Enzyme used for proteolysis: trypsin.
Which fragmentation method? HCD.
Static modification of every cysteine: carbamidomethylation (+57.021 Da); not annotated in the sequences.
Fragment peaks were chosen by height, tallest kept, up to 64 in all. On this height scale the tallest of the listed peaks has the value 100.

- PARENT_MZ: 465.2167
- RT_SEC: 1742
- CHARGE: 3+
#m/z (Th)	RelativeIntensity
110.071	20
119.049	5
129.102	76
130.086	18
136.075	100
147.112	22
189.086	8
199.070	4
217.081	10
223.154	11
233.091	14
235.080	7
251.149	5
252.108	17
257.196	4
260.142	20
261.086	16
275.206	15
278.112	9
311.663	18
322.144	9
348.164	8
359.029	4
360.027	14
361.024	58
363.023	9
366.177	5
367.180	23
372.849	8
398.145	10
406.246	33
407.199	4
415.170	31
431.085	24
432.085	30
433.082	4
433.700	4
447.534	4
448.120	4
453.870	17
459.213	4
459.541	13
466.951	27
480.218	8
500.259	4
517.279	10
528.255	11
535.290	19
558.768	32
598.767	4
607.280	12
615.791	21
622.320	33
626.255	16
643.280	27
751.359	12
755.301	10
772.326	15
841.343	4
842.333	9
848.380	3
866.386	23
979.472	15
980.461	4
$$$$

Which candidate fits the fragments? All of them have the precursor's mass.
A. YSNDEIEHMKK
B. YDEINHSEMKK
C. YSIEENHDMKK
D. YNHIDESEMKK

YNHIDESEMKK, labeled D.

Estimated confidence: 0.99
Marked peaks: 136.075 is Y immonium; 129.102 is y1-H2O; 406.246 is y3; 622.320 is y5; 558.768 is y9++; 415.170 is b3; 643.280 is b5; 367.180 is y6-H2O++; 866.386 is y7; 147.112 is y1; 615.791 is y10++; 260.142 is internal MK; 110.071 is H immonium; 535.290 is y4; 130.086 is y1-NH3; 311.663 is y5++; 252.108 is internal NH; 626.255 is b5-NH3; 261.086 is b2-NH3; 772.326 is b6; 979.472 is y8; 275.206 is y2; 459.541 is precursor-NH3+++; 607.280 is y10-NH3++; 751.359 is y6; 223.154 is internal HI-CO; 528.255 is b4; 398.145 is b3-NH3; 517.279 is y4-H2O; 755.301 is b6-NH3; 217.081 is internal ES; 842.333 is b7-NH3; 322.144 is b5++; 278.112 is b2; 480.218 is internal NHID; 372.849 is y9+++; 189.086 is internal ES-CO; 366.177 is internal HID; 251.149 is internal HI; 500.259 is a4; 199.070 is internal ES-H2O; 459.213 is precursor-H2O+++; 841.343 is b7-H2O; 433.700 is y7++; 257.196 is y2-H2O; 848.380 is y7-H2O